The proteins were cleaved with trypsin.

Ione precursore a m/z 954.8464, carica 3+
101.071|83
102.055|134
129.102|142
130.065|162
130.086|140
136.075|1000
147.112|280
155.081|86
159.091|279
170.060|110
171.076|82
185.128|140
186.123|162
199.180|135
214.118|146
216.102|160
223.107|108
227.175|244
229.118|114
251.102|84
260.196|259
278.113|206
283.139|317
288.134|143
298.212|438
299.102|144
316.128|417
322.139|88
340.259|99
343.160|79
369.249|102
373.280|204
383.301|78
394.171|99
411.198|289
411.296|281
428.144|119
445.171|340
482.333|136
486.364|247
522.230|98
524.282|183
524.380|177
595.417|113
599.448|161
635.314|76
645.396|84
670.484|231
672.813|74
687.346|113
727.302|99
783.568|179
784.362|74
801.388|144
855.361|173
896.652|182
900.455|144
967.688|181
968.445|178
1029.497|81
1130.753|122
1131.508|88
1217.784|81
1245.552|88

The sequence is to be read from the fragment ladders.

In neutral form, the 3+ precursor at m/z 954.8464 has a mass of 2861.517 Da.

The y series is read from the C-terminus and starts from water plus a proton (19.018):
y1 147.112: +128.094 = K
y2 260.196: +113.084 = L/I
y3 373.280: +113.084 = L/I
y4 486.364: +113.084 = L/I
y5 599.448: +113.084 = L/I
y6 670.484: +71.036 = A
y7 783.568: +113.084 = L/I
y8 896.652: +113.084 = L/I
y9 967.688: +71.036 = A
y10 1130.753: +163.065 = Y
y11 1217.784: +87.031 = S
The gap from the last y ion to the whole peptide (MH+) is 1644.74, which corresponds to residues not identified by this step

We read the b series from the N-terminus, starting from a proton (1.007):
b2 316.128: +315.121 = a gap that fits E + W (order open)
b3 445.171: +129.043 = E
b? 727.302: +282.131 = residues not identified by this step
b? 855.361: +128.059 = Q
b? 968.445: +113.084 = L/I
b? 1131.508: +163.063 = Y
b? 1245.552: +114.044 = N

Across the two ladders, b 1245.552 to the complement of y 1217.784: 400.20 = residues not identified by this step

From these steps alone: [315.121]E[282.131]QLYN[400.20]SYALLALLLLK. L is written for L/I.

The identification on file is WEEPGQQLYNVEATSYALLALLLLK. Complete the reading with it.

315.121: WE, 315.122 by calculation
282.131: PGQ, 282.133 by calculation
400.20: VEAT, 400.196 by calculation
Peptide mass: 2861.521 Da (calculated).

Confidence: very high, 99%
Fragment assignments:
101.071: Q immonium
102.055: E immonium
129.102: y1-H2O
130.086: y1-NH3
136.075: Y immonium
147.112: y1
155.081: internal-PG
159.091: W immonium
185.128: internal-AL
186.123: internal-NV-CO
199.180: internal-LL-CO
214.118: internal-NV
223.107: internal-SY-CO
227.175: internal-LL
229.118: internal-VE
251.102: internal-SY
260.196: y2
278.113: internal-YN
283.139: internal-PGQ
288.134: a2
298.212: internal-ALL
316.128: b2
322.139: internal-SYA
340.259: internal-LLL
343.160: internal-NVE
369.249: internal-ALLA
373.280: y3
411.198: internal-PGQQ
411.296: internal-LLAL
445.171: b3
486.364: y4
524.282: internal-PGQQL
599.448: y5
670.484: y6
687.346: internal-PGQQLY
727.302: b6
783.568: y7
855.361: b7
896.652: y8
967.688: y9
968.445: b8
1130.753: y10
1131.508: b9
1217.784: y11
1245.552: b10